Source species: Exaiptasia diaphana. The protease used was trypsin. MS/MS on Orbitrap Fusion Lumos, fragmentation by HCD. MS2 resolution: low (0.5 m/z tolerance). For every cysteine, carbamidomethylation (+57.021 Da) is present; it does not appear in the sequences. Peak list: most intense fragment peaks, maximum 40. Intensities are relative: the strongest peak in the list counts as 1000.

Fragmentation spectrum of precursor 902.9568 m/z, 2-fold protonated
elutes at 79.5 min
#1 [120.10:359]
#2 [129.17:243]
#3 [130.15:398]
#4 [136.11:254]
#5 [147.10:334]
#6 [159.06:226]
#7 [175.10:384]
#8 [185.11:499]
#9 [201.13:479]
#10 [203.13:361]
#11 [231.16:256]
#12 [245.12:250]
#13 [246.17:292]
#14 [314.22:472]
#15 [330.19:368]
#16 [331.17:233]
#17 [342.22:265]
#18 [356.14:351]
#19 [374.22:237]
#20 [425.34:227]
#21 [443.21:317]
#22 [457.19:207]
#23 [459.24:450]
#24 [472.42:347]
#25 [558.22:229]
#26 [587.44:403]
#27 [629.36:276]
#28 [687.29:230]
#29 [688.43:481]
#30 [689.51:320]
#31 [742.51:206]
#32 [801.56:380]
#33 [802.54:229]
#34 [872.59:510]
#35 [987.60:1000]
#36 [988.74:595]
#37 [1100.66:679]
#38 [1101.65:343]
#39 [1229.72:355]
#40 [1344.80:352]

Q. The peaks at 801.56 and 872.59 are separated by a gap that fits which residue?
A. Between the peaks lies a gap of 71.03, matching alanine (A), for which the residue mass is 71.04.

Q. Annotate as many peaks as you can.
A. y1-H2O 129.17 | y1-NH3 130.15 | y1 147.10 | a2 175.10 | b2-H2O 185.11 | b2 203.13 | y2 246.17 | b3-H2O 314.22 | y3-NH3 342.22 | b4-H2O 443.21 | y4 472.42 | b5-H2O 558.22 | y5 587.44 | b6-H2O 687.29 | y6 688.43 | y7 801.56 | y7 13C 802.54 | y8 872.59 | y9 987.60 | y9 13C 988.74 | y10 1100.66 | y10 13C 1101.65 | y11 1229.72 | y12 1344.80

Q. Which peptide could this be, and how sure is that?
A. TTEEDELDALTDLLVK - 99%

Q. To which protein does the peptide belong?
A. Zyxin (A0A913YH93), residues 49 to 64.

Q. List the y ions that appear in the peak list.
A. y1, y2, y4, y5, y6, y7, y8, y9, y10, y11 and y12.

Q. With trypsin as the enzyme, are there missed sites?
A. No.

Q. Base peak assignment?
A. The peak at m/z 987.60 is y9: the last 9 residues (DALTDLLVK), charge 1+.